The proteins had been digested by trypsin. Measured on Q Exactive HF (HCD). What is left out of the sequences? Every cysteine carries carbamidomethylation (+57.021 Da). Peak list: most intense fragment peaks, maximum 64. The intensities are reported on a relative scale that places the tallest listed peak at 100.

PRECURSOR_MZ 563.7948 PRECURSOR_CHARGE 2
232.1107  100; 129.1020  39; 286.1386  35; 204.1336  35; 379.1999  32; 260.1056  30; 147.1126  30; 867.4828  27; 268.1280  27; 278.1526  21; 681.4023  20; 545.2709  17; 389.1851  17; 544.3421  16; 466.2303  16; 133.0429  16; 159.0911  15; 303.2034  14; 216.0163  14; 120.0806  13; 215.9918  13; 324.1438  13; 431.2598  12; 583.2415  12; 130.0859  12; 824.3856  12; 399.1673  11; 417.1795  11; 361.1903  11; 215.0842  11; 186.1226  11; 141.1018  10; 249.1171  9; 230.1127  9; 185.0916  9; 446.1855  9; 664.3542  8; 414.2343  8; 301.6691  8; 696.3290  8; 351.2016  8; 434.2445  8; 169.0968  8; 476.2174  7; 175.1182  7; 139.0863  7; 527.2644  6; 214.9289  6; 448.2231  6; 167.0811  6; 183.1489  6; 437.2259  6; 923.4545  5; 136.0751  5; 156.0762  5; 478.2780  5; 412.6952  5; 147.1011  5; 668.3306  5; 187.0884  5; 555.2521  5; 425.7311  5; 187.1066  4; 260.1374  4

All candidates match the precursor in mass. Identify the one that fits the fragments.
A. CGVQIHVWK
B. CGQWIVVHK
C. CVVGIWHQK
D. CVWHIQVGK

CVWHIQVGK, candidate D. Matched b and y ions by option: 1 for A, 1 for B, 4 for C and 15 for D.

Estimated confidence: almost certain
Peak labels: y1 = 147.1126, y2 = 204.1336, y3 = 303.2034, y4 = 431.2598, y5 = 544.3421, y6 = 681.4023, y7 = 867.4828, y7²⁺ = 434.2445, b2 = 260.1056, b3 = 446.1855, b4 = 583.2415, b5 = 696.3290, b6 = 824.3856, b6²⁺ = 412.6952, b7 = 923.4545, y1-H2O = 129.1020, y1-NH3 = 130.0859, y2-H2O = 186.1226, y2-NH3 = 187.1066, y4-NH3 = 414.2343, y7-NH3²⁺ = 425.7311, a1 = 133.0429, a2 = 232.1107, a4 = 555.2521, a5 = 668.3306, int. WH = 324.1438, int. WHI = 437.2259, int. HIQV = 478.2780, Imm-W = 159.0911